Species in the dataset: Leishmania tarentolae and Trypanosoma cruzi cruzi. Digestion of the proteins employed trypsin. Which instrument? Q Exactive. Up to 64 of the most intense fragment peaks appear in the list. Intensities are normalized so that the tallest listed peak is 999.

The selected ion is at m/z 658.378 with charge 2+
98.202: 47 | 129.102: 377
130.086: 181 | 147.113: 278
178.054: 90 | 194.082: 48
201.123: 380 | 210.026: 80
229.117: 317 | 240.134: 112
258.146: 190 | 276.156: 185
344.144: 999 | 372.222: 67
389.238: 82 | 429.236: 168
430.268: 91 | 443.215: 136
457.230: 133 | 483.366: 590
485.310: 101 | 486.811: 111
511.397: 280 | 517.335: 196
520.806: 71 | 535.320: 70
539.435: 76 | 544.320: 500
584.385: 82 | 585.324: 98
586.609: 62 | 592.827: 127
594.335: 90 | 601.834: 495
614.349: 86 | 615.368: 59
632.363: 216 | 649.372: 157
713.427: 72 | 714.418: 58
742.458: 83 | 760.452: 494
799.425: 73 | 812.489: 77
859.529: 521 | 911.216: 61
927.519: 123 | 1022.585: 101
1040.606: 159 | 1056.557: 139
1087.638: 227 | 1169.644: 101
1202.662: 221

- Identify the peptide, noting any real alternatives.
  IDDIVKDKIEK
Match confidence: 99%
Alternatives: none close

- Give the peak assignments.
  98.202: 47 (none) | 129.102: 377 (y1-H2O)
130.086: 181 (y1-NH3) | 147.113: 278 (y1)
178.054: 90 (none) | 194.082: 48 (none)
201.123: 380 (a2) | 210.026: 80 (none)
229.117: 317 (b2) | 240.134: 112 (none)
258.146: 190 (y2-H2O) | 276.156: 185 (y2)
344.144: 999 (b3) | 372.222: 67 (y6-NH3++)
389.238: 82 (y3) | 429.236: 168 (a4)
430.268: 91 (y7++) | 443.215: 136 (int. DDIV)
457.230: 133 (b4) | 483.366: 590 (none)
485.310: 101 (int. KDKI) | 486.811: 111 (y8++)
511.397: 280 (none) | 517.335: 196 (y4)
520.806: 71 (b9++) | 535.320: 70 (y9-H2O++)
539.435: 76 (none) | 544.320: 500 (y9++)
584.385: 82 (none) | 585.324: 98 (b10++)
586.609: 62 (none) | 592.827: 127 (y10-H2O++)
594.335: 90 (none) | 601.834: 495 (y10++)
614.349: 86 (y5-H2O) | 615.368: 59 (none)
632.363: 216 (y5) | 649.372: 157 (precursor-H2O++)
713.427: 72 (none) | 714.418: 58 (none)
742.458: 83 (y6-H2O) | 760.452: 494 (y6)
799.425: 73 (b7) | 812.489: 77 (none)
859.529: 521 (y7) | 911.216: 61 (none)
927.519: 123 (b8) | 1022.585: 101 (b9-H2O)
1040.606: 159 (b9) | 1056.557: 139 (none)
1087.638: 227 (y9) | 1169.644: 101 (b10)
1202.662: 221 (y10)

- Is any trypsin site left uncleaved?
  The count is 2, after K6 and K8.

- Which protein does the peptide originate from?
  Uncharacterized protein (ECC02_000126, A0A7J6YIU3, Trypanosoma cruzi), residues 335 to 345 (shared; other genes: 3).

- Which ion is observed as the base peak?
  Ion: b3. m/z: 344.144. Corresponds to the first 3 residues (IDD), charge 1+.